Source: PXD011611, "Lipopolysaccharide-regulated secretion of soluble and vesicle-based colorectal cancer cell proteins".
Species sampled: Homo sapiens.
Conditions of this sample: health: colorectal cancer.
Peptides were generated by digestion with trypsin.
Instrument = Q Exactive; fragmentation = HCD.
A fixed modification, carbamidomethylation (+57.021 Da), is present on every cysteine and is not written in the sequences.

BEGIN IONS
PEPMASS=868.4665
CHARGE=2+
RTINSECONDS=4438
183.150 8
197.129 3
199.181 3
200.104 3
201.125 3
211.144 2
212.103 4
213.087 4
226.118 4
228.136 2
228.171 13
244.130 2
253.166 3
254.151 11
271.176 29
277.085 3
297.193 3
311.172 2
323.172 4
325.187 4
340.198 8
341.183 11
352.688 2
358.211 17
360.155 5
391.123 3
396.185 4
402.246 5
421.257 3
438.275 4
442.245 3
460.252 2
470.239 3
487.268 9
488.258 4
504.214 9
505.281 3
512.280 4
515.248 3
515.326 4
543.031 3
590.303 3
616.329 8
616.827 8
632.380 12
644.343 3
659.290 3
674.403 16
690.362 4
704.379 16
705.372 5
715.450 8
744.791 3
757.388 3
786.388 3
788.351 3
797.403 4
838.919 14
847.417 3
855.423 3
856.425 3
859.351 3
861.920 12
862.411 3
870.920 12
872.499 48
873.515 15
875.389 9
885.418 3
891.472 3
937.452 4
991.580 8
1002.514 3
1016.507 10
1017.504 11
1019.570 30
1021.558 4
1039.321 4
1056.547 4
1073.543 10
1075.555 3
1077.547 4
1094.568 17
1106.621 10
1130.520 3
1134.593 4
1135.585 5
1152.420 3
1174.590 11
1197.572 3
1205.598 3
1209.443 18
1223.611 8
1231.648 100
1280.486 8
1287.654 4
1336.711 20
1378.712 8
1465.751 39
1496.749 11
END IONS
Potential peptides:
1) IR(cit)SFPDFPTPGVVFR, probability 90%
Modifications: citrullination on R2 | Molecular formula: C83H122N20O21 | Calculated monoisotopic mass: 1734.9093 Da | Mass error: +5.2 ppm | Intensity explained: 45% | Cleavages seen: 8 of 14 | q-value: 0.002 | Organism: Homo sapiens | Measured neutral mass: 1734.918 Da
Ions assigned:
  213.09 int(PD)
  253.17 b2-H2O+
  254.15 b2-NH3+
  271.18 b2+
  340.20 b3-H2O+
  341.18 b3-NH3+
  358.21 b3+
  360.16 int(FPD)
  421.26 y3+
  487.27 b4-H2O+
  488.26 b4-NH3+
  505.28 b4+
  616.33 y11++
  616.83 y11++ isotope
  674.40 y6+
  872.50 y8+
  1019.57 y9+
  1134.59 y10+
  1231.65 y11+
  1378.71 y12+
  1465.75 y13+